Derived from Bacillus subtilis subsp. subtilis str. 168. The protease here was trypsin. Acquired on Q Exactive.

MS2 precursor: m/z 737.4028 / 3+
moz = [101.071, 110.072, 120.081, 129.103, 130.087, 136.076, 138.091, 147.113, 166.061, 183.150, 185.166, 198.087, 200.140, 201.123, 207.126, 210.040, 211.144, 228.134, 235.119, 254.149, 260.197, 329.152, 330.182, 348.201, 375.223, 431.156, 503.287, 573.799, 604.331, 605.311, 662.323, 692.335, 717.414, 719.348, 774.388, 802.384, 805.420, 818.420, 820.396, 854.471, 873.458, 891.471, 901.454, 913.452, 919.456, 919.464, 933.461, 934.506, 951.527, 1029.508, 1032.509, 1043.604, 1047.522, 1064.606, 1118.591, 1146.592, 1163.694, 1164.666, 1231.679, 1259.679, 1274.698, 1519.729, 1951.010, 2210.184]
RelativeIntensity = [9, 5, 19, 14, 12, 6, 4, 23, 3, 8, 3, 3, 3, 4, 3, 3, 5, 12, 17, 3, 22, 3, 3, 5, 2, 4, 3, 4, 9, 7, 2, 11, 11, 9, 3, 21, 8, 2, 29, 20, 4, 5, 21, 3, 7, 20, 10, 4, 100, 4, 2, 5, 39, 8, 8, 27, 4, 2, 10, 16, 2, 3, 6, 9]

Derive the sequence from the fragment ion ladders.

The 3+ precursor ion, m/z 737.4028, has neutral mass 2209.187 Da.

Take water plus a proton (19.018) as the start and read the y series from the C-terminus:
y1 147.113: +128.095 = K
y2 260.197: +113.084 = L/I
y4 503.287: +243.090 = a gap (could be D + Q, or E + N, or G + W, in either order)
y5 604.331: +101.044 = T
y6 717.414: +113.083 = L/I
y7 854.471: +137.057 = H
y8 951.527: +97.056 = P
y9 1064.606: +113.079 = L/I
Gap between the last y ion and the whole peptide (MH+): 1145.59 = an unassigned stretch

Beginning at a proton (1.007), read the b ions from the N-terminus:
b ion 662.323: +661.316 = an unassigned stretch
b ion 719.348: +57.025 = G
b ion 820.396: +101.048 = T
b ion 919.464: +99.068 = V
b ion 1047.522: +128.058 = Q
b ion 1146.592: +99.070 = V
b ion 1259.679: +113.087 = L/I
b ion 1951.010: +691.331 = an unassigned stretch
Interval from the last b ion to the full peptide (MH+ less H2O): 241.17 = a gap (could be K + L/I, in either order)

From these steps alone: <661.316>GTVQVLPHLT<243.090>LK. Read L as L or I.

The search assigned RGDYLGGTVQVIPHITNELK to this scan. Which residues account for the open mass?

661.316: RGDYLG, 661.318 by calculation
243.090: NE, 243.086 by calculation
Peptide mass: 2209.186 Da (calculated).

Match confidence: 99%
Fragment assignments:
147.113 y1
260.197 y2
503.287 y4
604.331 y5
717.414 y6
854.471 y7
951.527 y8
1064.606 y9
662.323 b6
719.348 b7
820.396 b8
919.464 b9
1047.522 b10
1146.592 b11
573.799 b11++
1259.679 b12
1951.010 b18
129.103 y1-H2O
130.087 y1-NH3
934.506 y8-NH3
802.384 b8-H2O
901.454 b9-H2O
1029.508 b10-H2O
891.471 a9
1118.591 a11
1231.679 a12
2210.184 precursor
183.150 IP-CO internal
200.140 VQ-CO internal
201.123 TV internal
207.126 PH-CO internal
211.144 IP internal
228.134 VQ internal
235.119 PH internal
348.201 IPH internal
692.335 PHITNE internal
101.071 imm Q
110.072 imm H
136.076 imm Y